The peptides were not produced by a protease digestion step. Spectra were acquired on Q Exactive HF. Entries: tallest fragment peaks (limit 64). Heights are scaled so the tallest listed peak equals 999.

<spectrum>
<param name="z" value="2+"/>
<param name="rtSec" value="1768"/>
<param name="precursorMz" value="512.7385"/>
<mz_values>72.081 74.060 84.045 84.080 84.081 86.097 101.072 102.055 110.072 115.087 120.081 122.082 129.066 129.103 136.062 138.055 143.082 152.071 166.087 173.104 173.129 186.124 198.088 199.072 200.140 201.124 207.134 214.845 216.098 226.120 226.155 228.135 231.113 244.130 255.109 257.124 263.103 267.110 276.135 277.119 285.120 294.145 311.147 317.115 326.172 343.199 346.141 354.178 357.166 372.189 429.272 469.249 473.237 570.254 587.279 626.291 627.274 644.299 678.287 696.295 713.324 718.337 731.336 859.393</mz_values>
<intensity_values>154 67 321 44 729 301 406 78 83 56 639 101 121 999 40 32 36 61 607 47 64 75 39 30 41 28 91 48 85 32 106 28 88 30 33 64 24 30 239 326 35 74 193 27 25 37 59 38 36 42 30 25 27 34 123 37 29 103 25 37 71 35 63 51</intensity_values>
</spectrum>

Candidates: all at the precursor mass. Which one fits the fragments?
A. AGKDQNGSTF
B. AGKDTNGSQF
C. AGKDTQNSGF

B. How many b and y ions match? 4 for A, 9 for B and 5 for C.

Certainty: confident, 99%
Labelled peaks: 74.06: T immonium, 84.05: Q-NH3 immonium, 84.08: K-NH3 immonium, 101.07: a2, 120.08: F immonium, 129.07: b2, 166.09: y1, 276.14: y2-H2O, 277.12: y2-NH3, 294.15: y2, 354.18: b4-H2O, 357.17: b8-H2O++, 372.19: b4, 473.24: b5, 570.25: b6-NH3, 587.28: b6, 626.29: b7-H2O, 627.27: b7-NH3, 644.30: b7, 713.32: b8-H2O, 731.34: b8, 859.39: b9